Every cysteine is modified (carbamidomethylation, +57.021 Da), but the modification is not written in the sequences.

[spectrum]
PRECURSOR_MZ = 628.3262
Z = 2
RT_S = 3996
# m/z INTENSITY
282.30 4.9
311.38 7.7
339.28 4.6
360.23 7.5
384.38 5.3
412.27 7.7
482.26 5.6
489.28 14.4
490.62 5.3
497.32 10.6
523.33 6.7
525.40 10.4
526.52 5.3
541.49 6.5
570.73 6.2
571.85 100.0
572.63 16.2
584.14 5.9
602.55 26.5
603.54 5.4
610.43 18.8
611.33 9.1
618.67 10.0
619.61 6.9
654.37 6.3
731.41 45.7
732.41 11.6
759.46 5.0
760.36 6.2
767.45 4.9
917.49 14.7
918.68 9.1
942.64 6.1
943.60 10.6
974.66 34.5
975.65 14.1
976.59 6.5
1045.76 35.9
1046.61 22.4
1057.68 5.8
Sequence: LPAGWEIENAR - 0.99
Molecular formula: C56H86N16O17
Precursor mass error: +1.7 ppm
Explained intensity: 73%
Cleavages seen: 8 of 10
Order not fixed by the main ion series: N9-R11
Fragment annotation: b3 = 282.30, a4 = 311.38, b4 = 339.28, y3 = 360.23, y4 = 489.28, a5 = 497.32, y9²⁺ = 523.33, b5 = 525.40, y10²⁺ = 571.85, y5 = 602.55, y5+i = 603.54, b6 = 654.37, y6 = 731.41, y6+i = 732.41, b7 = 767.45, y7 = 917.49, y7+i = 918.68, y8 = 974.66, y8+i = 975.65, y9 = 1045.76, y9+i = 1046.61

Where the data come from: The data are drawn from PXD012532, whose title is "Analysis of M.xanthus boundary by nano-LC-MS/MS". The analysed material came from Myxococcus xanthus DK 1622. Conditions of this sample: strain: DK1622; material: colony cells from interaction zone; medium: CTT agar (1.5%); pairing: wild type with wild type (non-boundary); genotype: wild type. Digestion of the proteins employed trypsin. Measured on LTQ Orbitrap Velos (CID). Low-resolution MS/MS; allow 0.5 m/z on fragment masses.